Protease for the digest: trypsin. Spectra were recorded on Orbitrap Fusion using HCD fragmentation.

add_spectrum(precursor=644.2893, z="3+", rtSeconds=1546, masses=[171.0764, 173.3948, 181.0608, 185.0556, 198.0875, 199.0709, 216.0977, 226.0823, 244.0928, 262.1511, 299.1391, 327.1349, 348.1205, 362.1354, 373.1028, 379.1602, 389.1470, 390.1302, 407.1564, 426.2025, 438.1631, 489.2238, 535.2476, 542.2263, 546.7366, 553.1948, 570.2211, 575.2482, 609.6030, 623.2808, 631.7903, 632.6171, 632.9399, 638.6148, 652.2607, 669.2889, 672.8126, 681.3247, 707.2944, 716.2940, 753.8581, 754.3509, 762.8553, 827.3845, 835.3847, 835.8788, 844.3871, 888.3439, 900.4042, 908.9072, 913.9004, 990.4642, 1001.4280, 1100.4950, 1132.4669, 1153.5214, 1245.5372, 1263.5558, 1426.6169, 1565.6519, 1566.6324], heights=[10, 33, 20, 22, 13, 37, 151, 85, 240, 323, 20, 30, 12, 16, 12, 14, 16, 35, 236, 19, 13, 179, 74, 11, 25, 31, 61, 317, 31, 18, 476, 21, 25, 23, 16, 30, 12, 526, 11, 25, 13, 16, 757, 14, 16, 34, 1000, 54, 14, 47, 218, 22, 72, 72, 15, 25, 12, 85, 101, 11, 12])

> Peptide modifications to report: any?
Yes; deamidation on N12.

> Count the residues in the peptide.
It contains 17 residues.

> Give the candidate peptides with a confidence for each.
NEYYVLGDNRGN[+0.9840]SADSR
Chance of being right: 0.95
Could also be: -

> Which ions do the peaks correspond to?
y2 262.1511, y5 535.2476, y7 707.2944, y9++ 489.2238, y10++ 546.7366, y11++ 575.2482, y12++ 631.7903, y13++ 681.3247, y14++ 762.8553, y15++ 844.3871, y16++ 908.9072, b2 244.0928, b3 407.1564, b4 570.2211, b5 669.2889, y11-NH3 1132.4669, y12-NH3 1245.5372, y12-NH3++ 623.2808, y13-NH3++ 672.8126, y14-H2O++ 753.8581, y15-H2O++ 835.3847, y15-NH3++ 835.8788, y16-NH3++ 900.4042, b2-H2O 226.0823, b3-H2O 389.1470, b3-NH3 390.1302, b4-NH3 553.1948, b5-NH3 652.2607, a2 216.0977, a3 379.1602, a4 542.2263, precursor-NH3+++ 638.6148, internal YY-CO 299.1391, internal YY 327.1349, internal YYV 426.2025

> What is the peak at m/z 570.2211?
m/z 570.2211 represents b4, namely the first 4 residues (NEYY), charge 1+.

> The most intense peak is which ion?
m/z 844.3871, ion y15++, the last 15 residues (YYVLGDNRGNSADSR), charge 2+.